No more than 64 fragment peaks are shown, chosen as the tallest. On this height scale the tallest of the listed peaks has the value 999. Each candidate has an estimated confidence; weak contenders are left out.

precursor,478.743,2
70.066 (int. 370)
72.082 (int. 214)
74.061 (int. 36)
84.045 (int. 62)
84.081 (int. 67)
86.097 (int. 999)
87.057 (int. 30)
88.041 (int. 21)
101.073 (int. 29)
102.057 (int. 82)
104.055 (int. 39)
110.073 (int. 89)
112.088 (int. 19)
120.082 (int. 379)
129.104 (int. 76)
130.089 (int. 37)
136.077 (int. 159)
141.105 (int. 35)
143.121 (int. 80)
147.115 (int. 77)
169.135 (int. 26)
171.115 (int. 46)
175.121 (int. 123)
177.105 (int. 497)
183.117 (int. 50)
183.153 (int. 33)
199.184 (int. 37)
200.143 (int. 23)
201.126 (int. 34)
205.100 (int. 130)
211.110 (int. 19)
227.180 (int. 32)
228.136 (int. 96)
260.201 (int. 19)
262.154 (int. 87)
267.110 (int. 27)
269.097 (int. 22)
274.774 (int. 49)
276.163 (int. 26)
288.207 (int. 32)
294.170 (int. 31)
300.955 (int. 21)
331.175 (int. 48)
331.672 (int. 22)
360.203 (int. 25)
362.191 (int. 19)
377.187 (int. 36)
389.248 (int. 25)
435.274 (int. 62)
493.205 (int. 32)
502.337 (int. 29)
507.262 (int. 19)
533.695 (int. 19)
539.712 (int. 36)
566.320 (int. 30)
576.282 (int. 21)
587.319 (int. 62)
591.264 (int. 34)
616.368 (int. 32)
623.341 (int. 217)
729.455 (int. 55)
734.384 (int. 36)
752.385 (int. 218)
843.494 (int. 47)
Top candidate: GFEGMFIR (99%)
Calculated monoisotopic mass: 955.4586 Da | Intensity explained: 53% | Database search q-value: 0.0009 | From protein: E3 SUMO-protein ligase RanBP2 (RANBP2, P49792) | Location: 1774-1781 | Neutral mass: 955.471 Da | Stretches of unproven order: G1-F2
Assignments: 84.045 is imm E-H2O, 86.097 is imm L/I, 102.057 is imm E, 104.055 is imm M, 112.088 is imm R-NH3, 120.082 is imm F, 175.121 is y(1), 177.105 is a(2), 205.100 is b(2), 288.207 is y(2), 435.274 is y(3), 566.320 is y(4), 623.341 is y(5), 752.385 is y(6)

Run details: The sample was taken from Homo sapiens. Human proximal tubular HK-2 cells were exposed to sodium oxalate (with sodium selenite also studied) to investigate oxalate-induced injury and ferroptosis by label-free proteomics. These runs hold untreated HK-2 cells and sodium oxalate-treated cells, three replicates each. Recorded for this sample: strain: HK-2; material: cells. Digestion: trypsin. Fragmentation: HCD; instrument: Q Exactive.